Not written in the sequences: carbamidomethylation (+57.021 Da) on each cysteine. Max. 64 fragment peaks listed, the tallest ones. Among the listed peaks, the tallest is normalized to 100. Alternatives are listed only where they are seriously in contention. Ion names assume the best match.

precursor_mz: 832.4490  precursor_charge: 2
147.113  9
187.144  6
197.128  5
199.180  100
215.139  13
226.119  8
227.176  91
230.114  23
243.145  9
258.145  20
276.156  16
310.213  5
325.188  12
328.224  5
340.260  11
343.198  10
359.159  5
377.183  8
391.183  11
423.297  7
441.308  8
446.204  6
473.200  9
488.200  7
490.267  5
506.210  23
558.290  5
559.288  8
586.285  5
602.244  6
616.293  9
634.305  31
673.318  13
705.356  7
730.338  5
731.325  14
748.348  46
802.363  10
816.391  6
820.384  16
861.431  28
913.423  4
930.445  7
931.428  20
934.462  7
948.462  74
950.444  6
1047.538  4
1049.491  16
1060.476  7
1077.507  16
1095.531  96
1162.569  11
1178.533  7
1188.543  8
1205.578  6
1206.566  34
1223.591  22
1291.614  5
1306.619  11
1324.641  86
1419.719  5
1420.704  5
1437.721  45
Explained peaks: 147.113 [y1], 276.156 [y2], 391.183 [y3], 506.210 [y4], 634.305 [y5], 748.348 [y6], 861.431 [y7], 948.462 [y8], 1095.531 [y9], 1223.591 [y10], 1324.641 [y11], 1437.721 [y12], 227.176 [b2], 340.260 [b3], 441.308 [b4], 258.145 [y2-H2O], 488.200 [y4-H2O], 616.293 [y5-H2O], 730.338 [y6-H2O], 731.325 [y6-NH3], 930.445 [y8-H2O], 931.428 [y8-NH3], 1205.578 [y10-H2O], 1206.566 [y10-NH3], 1306.619 [y11-H2O], 1419.719 [y12-H2O], 1420.704 [y12-NH3], 423.297 [b4-H2O], 199.180 [a2], 187.144 [int(IT-CO)], 197.128 [int(IT-H2O)], 215.139 [int(IT)], 230.114 [int(TQ)], 243.145 [int(NK)], 310.213 [int(IIT-H2O)], 325.188 [int(ITQ-H2O)], 328.224 [int(IIT)], 343.198 [int(ITQ)], 359.159 [int(KDD)], 377.183 [int(TQF)], 473.200 [int(NKDD)], 490.267 [int(ITQF)]
First choice: LIITQFSLNKDDEK
Confidence: very strong, 99%
Mods: none
Formula: C74H122N18O25
Calculated mass: 1662.8829 Da
Bonds covered: 12 of 13
Protein match: Uncharacterized protein (g.18179, A0A1B6FYU9)
Observed mass: 1662.883 Da
Order not shown by the fragments: none

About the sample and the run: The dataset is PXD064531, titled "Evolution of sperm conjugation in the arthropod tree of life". Proteins were subjected to digestion with trypsin. Data acquired on Orbitrap Fusion Lumos.